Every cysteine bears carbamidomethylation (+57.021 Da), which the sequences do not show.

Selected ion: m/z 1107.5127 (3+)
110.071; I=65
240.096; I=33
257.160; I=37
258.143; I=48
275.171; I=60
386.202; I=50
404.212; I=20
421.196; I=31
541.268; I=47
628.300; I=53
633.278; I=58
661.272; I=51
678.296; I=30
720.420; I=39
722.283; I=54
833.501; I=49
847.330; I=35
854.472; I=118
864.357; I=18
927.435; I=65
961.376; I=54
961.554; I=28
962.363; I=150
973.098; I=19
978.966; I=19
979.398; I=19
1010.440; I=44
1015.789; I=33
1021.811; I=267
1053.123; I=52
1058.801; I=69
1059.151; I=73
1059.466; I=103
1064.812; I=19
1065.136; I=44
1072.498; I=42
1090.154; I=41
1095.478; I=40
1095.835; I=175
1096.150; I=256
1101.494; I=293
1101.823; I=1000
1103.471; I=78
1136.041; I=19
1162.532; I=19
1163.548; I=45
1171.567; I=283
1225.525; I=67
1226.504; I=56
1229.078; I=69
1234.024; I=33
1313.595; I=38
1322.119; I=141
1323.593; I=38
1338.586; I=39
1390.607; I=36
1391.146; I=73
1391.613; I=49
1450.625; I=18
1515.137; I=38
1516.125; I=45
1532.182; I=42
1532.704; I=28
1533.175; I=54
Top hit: QEPWHGEN[+0.9840]AKGESGQSTNREQDLLSHEQK, 0.90
Theoretical neutral mass: 3319.5090 Da | Mass error: +2.2 ppm | Share of listed intensity explained: 68% | Neutral mass: 3319.516 Da | Residues whose order the peaks leave open: P3-H5, G6-E7, K10-E12, S13-D22, Q28-K29
Assignments:
110.071; I=65 <imm H>
240.096; I=33 <b_2-18>
257.160; I=37 <y_2-18>
258.143; I=48 <y_2-17>
275.171; I=60 <y_2>
386.202; I=50 <y_3-18>
404.212; I=20 <y_3>
421.196; I=31 <internal PWH>
541.268; I=47 <y_4>
628.300; I=53 <y_5>
633.278; I=58 <unassigned>
661.272; I=51 <b_5-17>
678.296; I=30 <b_5>
720.420; I=39 <unassigned>
722.283; I=54 <internal PWHGEN[+0.9840]>
833.501; I=49 <unassigned>
847.330; I=35 <b_7-17>
854.472; I=118 <y_7>
864.357; I=18 <b_7>
927.435; I=65 <unassigned>
961.376; I=54 <b_8-18>
961.554; I=28 <unassigned>
962.363; I=150 <b_8-17>
973.098; I=19 <unassigned>
978.966; I=19 <y_17^2>
979.398; I=19 <b_8>
1010.440; I=44 <unassigned>
1015.789; I=33 <unassigned>
1021.811; I=267 <y_27^3>
1053.123; I=52 <unassigned>
1058.801; I=69 <unassigned>
1059.151; I=73 <unassigned>
1059.466; I=103 <unassigned>
1064.812; I=19 <y_28^3>
1065.136; I=44 <unassigned>
1072.498; I=42 <unassigned>
1090.154; I=41 <unassigned>
1095.478; I=40 <unassigned>
1095.835; I=175 <unassigned>
1096.150; I=256 <unassigned>
1101.494; I=293 <precursor-18^3>
1101.823; I=1000 <precursor-17^3>
1103.471; I=78 <b_20-18^2>
1136.041; I=19 <y_20^2>
1162.532; I=19 <unassigned>
1163.548; I=45 <unassigned>
1171.567; I=283 <y_21^2>
1225.525; I=67 <b_22-17^2>
1226.504; I=56 <unassigned>
1229.078; I=69 <y_22^2>
1234.024; I=33 <b_22^2>
1313.595; I=38 <y_24-17^2>
1322.119; I=141 <y_24^2>
1323.593; I=38 <unassigned>
1338.586; I=39 <b_24-17^2>
1390.607; I=36 <b_25^2>
1391.146; I=73 <unassigned>
1391.613; I=49 <unassigned>
1450.625; I=18 <b_26-17^2>
1515.137; I=38 <b_27-17^2>
1516.125; I=45 <unassigned>
1532.182; I=42 <y_27^2>
1532.704; I=28 <unassigned>
1533.175; I=54 <unassigned>

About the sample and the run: The sample originates from Homo sapiens. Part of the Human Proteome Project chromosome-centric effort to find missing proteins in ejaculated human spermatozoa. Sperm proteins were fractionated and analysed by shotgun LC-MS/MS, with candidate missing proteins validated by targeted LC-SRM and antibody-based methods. Sample conditions: material: ejaculated spermatozoa. Peptides were generated by digestion with trypsin. Fragmentation technique: HCD.